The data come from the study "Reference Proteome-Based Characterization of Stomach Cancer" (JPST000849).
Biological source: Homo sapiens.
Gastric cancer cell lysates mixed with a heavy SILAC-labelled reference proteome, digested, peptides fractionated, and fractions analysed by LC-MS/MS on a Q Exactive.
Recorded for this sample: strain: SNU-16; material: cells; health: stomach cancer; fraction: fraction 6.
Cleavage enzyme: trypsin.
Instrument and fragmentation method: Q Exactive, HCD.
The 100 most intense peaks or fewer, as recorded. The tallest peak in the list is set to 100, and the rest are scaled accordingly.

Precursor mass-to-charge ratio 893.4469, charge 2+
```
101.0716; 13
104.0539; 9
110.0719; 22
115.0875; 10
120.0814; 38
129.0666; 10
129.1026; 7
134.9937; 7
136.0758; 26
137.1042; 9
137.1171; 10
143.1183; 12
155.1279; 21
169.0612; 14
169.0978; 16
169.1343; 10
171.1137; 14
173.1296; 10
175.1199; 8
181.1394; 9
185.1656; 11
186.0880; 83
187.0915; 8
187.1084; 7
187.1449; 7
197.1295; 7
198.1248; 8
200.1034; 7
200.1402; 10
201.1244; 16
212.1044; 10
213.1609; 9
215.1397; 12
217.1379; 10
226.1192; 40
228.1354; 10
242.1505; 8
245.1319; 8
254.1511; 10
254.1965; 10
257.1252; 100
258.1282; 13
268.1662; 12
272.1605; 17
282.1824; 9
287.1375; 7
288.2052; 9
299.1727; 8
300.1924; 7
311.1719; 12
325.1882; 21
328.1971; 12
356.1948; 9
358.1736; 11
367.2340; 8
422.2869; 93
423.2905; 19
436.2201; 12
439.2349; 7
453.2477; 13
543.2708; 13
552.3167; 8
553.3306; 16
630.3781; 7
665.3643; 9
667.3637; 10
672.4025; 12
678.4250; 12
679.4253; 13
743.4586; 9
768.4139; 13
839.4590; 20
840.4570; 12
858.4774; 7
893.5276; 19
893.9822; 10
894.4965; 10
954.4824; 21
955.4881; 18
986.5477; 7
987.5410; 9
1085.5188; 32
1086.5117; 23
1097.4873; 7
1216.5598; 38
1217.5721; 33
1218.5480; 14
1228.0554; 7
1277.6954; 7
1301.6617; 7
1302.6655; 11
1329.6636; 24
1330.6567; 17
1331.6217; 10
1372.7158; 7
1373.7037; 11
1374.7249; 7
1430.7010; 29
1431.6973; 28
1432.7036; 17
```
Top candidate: GQAVTLMMDATNMPAVK[Label:13C(6)15N(2)] (firm)
Taxon: Homo sapiens; Neutral mass: 1784.879 Da
What each peak is: 155.1279: y1 | 254.1965: y2 | 422.2869: y4 | 553.3306: y5 | 667.3637: y6 | 768.4139: y7 | 839.4590: y8 | 954.4824: y9 | 1085.5188: y10 | 543.2708: y10++ | 1216.5598: y11 | 1329.6636: y12 | 1430.7010: y13 | 186.0880: b2 | 257.1252: b3 | 356.1948: b4 | 137.1171: y1-H2O | 169.0612: b2-NH3 | 439.2349: b5-H2O | 552.3167: b6-H2O | 328.1971: a4 | 143.1183: int. AV-CO | 169.0978: int. PA | 171.1137: int. AV | 173.1296: int. VT-CO | 187.1449: int. TL-CO | 197.1295: int. TL-H2O | 200.1034: int. QA | 201.1244: int. VT | 215.1397: int. TL | 217.1379: int. LM-CO | 245.1319: int. LM | 254.1511: int. AVT-H2O | 268.1662: int. PAV | 272.1605: int. AVT | 287.1375: int. ATN | 299.1727: int. QAV | 101.0716: immonium Q | 104.0539: immonium M | 187.0915: b2 iso1 | 258.1282: b3 iso1 | 423.2905: y4 iso1 | 840.4570: y8 iso1 | 955.4881: y9 iso1 | 1217.5721: y11 iso1 | 1330.6567: y12 iso1 | 1431.6973: y13 iso1 | 1432.7036: y13 iso2